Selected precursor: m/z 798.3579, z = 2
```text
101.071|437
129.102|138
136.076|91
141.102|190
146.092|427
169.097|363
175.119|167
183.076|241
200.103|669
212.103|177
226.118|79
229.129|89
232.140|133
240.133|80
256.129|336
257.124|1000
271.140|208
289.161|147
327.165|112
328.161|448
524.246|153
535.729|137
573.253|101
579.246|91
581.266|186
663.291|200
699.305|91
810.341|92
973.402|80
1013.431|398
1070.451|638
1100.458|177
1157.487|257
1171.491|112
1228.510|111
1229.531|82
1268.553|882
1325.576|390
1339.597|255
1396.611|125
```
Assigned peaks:
175.119 → y1
232.140 → y2
524.246 → y4
810.341 → y6
973.402 → y7
1070.451 → y8
535.729 → y8^2
1157.487 → y9
579.246 → y9^2
1325.576 → y11
663.291 → y11^2
1396.611 → y12
200.103 → b2
271.140 → b3
183.076 → b2-NH3
240.133 → int APA
256.129 → int PAS
327.165 → int APAS
101.071 → immonium Q
136.076 → immonium Y
ID: AQAPASPYND[Carbamidomethyl]YEGR
Assignment confidence: 0.40
Alternatives: AQAPASPYNDYE[Carbamidomethyl]GR, 0.30
Too few site-determining ions to place the modification firmly.

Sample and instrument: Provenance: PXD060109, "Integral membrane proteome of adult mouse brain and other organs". The sample comes from Mus musculus. Sample details: genotype: wild type; material: lung; extract: integral membrane fraction (carbonate-extracted); time: adult. Protease used: trypsin.